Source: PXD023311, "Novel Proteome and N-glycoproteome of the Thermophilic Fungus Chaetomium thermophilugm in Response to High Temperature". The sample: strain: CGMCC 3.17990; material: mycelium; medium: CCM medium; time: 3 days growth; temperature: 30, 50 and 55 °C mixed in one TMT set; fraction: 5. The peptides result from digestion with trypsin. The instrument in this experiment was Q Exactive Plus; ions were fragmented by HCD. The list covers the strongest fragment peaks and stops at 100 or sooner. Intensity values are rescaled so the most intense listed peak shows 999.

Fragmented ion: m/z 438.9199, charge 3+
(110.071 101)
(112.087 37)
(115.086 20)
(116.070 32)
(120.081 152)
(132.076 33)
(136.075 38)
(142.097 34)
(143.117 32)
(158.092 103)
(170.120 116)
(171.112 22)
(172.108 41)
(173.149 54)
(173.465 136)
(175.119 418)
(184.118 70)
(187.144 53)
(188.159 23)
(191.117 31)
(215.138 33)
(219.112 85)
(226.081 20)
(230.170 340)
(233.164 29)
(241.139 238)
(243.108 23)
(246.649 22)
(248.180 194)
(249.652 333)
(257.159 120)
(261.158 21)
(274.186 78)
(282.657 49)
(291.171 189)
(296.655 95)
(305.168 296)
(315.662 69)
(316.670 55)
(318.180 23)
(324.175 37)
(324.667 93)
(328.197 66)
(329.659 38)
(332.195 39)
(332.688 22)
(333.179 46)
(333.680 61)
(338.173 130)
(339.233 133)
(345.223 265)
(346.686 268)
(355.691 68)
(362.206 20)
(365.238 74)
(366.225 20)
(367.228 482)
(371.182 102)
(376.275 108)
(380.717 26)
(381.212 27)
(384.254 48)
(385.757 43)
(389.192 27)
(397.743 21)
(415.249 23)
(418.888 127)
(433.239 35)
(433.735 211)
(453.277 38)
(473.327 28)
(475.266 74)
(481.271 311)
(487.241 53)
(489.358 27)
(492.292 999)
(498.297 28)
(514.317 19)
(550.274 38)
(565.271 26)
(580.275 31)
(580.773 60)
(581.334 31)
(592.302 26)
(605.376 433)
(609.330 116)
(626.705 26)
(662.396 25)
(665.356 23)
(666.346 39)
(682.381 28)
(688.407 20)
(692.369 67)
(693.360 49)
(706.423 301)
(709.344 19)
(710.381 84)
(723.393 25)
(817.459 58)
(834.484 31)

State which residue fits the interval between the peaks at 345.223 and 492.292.
They sit 147.069 apart, and that matches phenylalanine (F) (residue mass 147.068).

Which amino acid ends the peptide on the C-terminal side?
Arginine, i.e. R.

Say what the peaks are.
y1 +R (175.12), y2 +V (274.19), y3 +A (345.22), y4 +F (492.29), y4++ (246.65), y5 +I (605.38), y6 +T (706.42), y7 +Q (834.48), b1 +[TMT6plex]-H (367.23), b1++ (184.12), b2 +N (481.27), b2++ (241.14), b3 +Q (609.33), b3++ (305.17), b4 +T (710.38), b4++ (355.69), y1-NH3 (158.09), y2-NH3 (257.16), y3-NH3 (328.20), y4-NH3 (475.27), y6-H2O (688.41), y7-NH3 (817.46), b3-NH3 (592.30), b3-NH3++ (296.66), b4-H2O (692.37), b4-H2O++ (346.69), a1 (339.23), a2 (453.28), a3 (581.33), a4 (682.38), AV-CO internal (143.12), AV internal (171.11), TI-CO internal (187.14), FA-CO internal (191.12), TI internal (215.14), FA internal (219.11), IF-CO internal (233.16), NQ internal (243.11), IF internal (261.16), FAV internal (318.18), IFA internal (332.20), TIF internal (362.21), immonium H (110.07), immonium R-NH3 (112.09), immonium F (120.08), cleaved tag (230.17)

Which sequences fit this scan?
{"[TMT6plex]-HNQTIFAVR": "99%"}

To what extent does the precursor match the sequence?
The theoretical m/z is 438.9208, which gives an error of -2.2 ppm.

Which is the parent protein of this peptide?
Acid phosphatase-like protein (CTHT_0009990, G0S0H0, Chaetomium thermophilum), residues 289 to 297.

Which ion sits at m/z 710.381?
m/z 710.381 is identified as b4, representing the first 4 residues (HNQT), charge 1+.

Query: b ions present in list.
b1, b2, b3 and b4.